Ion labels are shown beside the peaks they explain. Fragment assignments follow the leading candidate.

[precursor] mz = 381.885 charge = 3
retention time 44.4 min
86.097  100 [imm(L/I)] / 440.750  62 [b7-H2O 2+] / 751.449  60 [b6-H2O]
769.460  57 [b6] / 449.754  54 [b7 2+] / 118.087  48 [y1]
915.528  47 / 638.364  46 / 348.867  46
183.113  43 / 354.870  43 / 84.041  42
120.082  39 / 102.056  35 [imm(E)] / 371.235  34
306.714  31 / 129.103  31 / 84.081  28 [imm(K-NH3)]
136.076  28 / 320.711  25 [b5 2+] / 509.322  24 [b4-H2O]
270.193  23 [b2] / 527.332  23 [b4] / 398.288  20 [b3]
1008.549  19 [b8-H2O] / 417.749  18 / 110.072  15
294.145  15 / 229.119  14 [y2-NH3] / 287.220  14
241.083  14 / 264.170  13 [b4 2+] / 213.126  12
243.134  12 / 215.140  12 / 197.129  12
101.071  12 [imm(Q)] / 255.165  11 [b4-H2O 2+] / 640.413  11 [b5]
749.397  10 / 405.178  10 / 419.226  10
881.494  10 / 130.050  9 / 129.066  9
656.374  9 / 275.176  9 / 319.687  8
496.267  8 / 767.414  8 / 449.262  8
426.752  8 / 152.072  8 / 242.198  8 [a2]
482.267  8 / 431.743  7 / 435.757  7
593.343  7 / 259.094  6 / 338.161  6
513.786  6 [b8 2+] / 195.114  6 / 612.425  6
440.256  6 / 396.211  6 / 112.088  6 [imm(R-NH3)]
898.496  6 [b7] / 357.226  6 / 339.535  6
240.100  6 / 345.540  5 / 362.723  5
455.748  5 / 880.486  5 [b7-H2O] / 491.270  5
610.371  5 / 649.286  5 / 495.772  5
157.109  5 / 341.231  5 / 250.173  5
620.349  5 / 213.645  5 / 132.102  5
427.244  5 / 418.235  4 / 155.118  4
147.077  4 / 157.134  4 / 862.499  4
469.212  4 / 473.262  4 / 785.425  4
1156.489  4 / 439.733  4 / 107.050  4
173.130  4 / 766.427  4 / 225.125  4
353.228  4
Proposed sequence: RLKELEEQV
Conf.: 0.99
Mods: none; Molecular formula: C49H86N14O17; Calculated monoisotopic mass: 1142.6295 Da; Bonds covered: 7 of 8; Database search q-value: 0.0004; Protein match: KN motif and ankyrin repeat domain-containing protein 1 (KANK1, Q14678); Position in protein: 273-281; Protein's organism: Homo sapiens

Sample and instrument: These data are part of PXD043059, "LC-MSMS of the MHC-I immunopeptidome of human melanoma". Taxonomy: Homo sapiens. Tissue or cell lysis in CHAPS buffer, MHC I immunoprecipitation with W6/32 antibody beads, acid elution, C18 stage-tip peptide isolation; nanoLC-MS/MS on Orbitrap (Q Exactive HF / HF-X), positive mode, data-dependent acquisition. Data were acquired on peptides that had not been treated with a protease.